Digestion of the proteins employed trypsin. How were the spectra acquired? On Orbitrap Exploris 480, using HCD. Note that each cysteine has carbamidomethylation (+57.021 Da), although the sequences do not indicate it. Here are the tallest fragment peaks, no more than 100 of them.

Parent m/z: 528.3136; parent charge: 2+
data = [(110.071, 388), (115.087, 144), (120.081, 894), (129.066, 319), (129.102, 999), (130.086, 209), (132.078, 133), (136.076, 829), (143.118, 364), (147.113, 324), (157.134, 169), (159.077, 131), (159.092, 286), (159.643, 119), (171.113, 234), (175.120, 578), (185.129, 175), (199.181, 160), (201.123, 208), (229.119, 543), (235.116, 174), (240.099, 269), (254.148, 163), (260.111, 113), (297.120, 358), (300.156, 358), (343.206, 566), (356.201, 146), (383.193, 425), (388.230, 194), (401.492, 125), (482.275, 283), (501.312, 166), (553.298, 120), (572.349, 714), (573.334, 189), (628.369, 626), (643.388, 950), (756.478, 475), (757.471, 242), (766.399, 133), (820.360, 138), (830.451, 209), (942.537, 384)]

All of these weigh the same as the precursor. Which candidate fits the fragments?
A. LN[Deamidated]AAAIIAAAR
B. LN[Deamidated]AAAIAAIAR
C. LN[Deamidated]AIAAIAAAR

C fits best. b and y ions matched in the spectrum: 7 for A, 6 for B and 9 for C.

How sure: almost certain, 99%
What each peak is: 175.12 y1; 201.12 a2; 229.12 b2; 300.16 b3; 388.23 y4; 501.31 y5; 572.35 y6; 643.39 y7; 756.48 y8; 942.54 y10